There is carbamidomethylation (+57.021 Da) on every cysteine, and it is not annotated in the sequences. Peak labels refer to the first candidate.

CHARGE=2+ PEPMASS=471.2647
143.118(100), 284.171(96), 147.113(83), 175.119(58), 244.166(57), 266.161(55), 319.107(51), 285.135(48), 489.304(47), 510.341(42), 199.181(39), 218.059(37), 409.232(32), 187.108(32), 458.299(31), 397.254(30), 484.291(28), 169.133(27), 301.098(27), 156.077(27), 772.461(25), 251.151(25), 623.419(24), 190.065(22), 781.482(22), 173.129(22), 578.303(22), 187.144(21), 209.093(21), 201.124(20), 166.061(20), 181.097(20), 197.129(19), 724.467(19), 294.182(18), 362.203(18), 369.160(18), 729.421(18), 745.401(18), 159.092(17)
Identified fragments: y1 at 147.113 | a2 at 190.065 | b2 at 218.059 | y2-H2O at 266.161 | y2 at 284.171 | b3-H2O at 301.098 | b3 at 319.107 | y3 at 397.254 | y4 at 510.341 | y5 at 623.419 | y6 at 724.467 | y7 at 781.482
Putative peptide: CGTILIHK
Probability: 0.99
Modified residues: only the fixed ones
Elemental formula: C41H72N12O11S
Calculated monoisotopic mass: 940.5164 Da
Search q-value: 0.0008
From protein: Triokinase/FMN cyclase (Tkfc, Q4KLZ6)
Position in protein: 155-162
Neutral mass: 940.515 Da

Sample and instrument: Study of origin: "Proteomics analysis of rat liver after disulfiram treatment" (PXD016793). In terms of species, the sample is from Rattus norvegicus. The study asks how long-term dietary disulfiram changes the liver proteome in relation to its anti-obesity effects. Male Sprague-Dawley rats were fed standard diet alone or supplemented with a low or high dose of disulfiram for 12 weeks (8 per group). Livers were analysed by label-free proteomics. Conditions of this sample: strain: Sprague-Dawley; material: liver; treatment: disulfiram; dose: 100 mg/kg body weight; medium: standard diet; time: 12 weeks. Cleaved with trypsin. MS2 spectra: HCD, acquired on Q Exactive.